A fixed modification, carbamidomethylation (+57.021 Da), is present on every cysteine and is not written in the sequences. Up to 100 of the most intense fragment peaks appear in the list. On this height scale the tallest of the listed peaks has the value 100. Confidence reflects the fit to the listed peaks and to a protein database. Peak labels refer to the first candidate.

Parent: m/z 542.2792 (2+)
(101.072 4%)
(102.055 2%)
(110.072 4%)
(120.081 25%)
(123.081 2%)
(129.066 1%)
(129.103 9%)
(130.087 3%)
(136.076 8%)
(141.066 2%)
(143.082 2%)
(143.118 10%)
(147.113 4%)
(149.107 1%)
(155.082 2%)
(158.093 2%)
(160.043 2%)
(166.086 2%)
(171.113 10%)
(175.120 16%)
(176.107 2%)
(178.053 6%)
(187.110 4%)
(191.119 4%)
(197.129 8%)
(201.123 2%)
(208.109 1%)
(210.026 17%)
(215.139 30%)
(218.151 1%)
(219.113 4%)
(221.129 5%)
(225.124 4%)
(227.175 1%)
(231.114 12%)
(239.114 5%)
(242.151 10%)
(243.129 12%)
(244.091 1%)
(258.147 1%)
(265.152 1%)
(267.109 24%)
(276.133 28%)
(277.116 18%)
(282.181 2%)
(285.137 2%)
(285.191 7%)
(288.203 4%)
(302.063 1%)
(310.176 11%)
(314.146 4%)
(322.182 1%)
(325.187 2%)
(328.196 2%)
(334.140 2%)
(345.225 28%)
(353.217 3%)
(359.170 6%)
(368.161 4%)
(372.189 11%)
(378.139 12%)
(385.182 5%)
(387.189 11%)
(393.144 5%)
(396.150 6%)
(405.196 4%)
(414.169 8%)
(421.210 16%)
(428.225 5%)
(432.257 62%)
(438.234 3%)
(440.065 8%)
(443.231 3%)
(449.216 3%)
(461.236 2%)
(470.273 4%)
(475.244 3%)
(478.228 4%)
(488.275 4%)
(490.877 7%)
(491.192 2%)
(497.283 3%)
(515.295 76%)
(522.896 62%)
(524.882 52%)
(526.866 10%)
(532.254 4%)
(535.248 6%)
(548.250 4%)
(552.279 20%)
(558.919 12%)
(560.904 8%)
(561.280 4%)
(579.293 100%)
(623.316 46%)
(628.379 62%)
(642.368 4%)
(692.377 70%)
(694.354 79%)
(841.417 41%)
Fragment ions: y(1)+ = 147.113; y(2)+ = 310.176; y(3)+ = 438.234; y(4)+ = 552.279; y(5)+ = 623.316; y(6)+ = 694.354; y(7)+ = 841.417; y(7)++ = 421.210; b(4)+ = 461.236; y(1)-H2O+ = 129.103; y(1)-NH3+ = 130.087; y(4)-NH3+ = 535.248; b(2)-H2O+ = 225.124; b(3)-H2O+ = 372.189; b(4)-H2O+ = 443.231; a(1)+ = 102.055; a(2)+ = 215.139; int ANQ = 314.146; int AANQ = 385.182; imm(Q) = 101.072; imm(F) = 120.081; imm(Y) = 136.076
Assignment: ELFAANQYK - almost certain
PTMs: none; Molecular formula: C50H74N12O15; Share of listed intensity explained: 27%; Backbone bonds with an ion: 7 of 8; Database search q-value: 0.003; Taxon: Chlamydomonas reinhardtii

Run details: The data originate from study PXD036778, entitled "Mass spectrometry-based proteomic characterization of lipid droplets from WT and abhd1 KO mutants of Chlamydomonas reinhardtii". The analysed material came from Chlamydomonas reinhardtii. Digest: trypsin. What were the spectra measured on? Q Exactive HF.